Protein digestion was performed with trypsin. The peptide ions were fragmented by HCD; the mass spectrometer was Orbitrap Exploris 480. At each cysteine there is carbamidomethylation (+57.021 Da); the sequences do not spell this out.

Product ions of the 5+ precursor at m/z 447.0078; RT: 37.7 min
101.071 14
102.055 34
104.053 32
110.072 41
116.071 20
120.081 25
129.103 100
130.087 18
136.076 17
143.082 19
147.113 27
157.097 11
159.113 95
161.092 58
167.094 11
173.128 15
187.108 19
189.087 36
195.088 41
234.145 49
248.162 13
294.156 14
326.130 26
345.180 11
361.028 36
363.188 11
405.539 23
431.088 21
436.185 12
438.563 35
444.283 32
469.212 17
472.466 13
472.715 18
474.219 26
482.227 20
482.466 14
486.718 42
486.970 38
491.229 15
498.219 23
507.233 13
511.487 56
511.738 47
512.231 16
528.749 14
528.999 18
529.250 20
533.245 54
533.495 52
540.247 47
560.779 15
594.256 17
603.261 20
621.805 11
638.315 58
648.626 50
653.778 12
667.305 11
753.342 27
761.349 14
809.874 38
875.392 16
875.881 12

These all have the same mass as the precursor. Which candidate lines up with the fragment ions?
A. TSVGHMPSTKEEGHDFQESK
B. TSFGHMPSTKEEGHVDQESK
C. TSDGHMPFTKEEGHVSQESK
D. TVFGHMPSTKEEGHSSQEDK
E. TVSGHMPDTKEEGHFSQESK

The peptide is TSVGHMPSTKEEGHDFQESK (A).

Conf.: very strong, 99%
Fragment ions:
| m/z | ion |
|---|---|
| 147.113 | y1 |
| 234.145 | y2 |
| 363.188 | y3 |
| 638.315 | y5 |
| 753.342 | y6 |
| 474.219 | y8 2+ |
| 603.261 | y10 2+ |
| 667.305 | y11 2+ |
| 761.349 | y13 2+ |
| 809.874 | y14 2+ |
| 540.247 | y14 3+ |
| 875.392 | y15 2+ |
| 648.626 | y17 3+ |
| 189.087 | b2 |
| 345.180 | b4 |
| 129.103 | y1-H2O |
| 130.087 | y1-NH3 |
| 594.256 | y10-H2O 2+ |
| 161.092 | a2 |
| 294.156 | int(VGH) |
| 326.130 | int(GHM) |
| 101.071 | Imm-Q |
| 102.055 | Imm-E |
| 104.053 | Imm-M |
| 110.072 | Imm-H |
| 120.081 | Imm-F |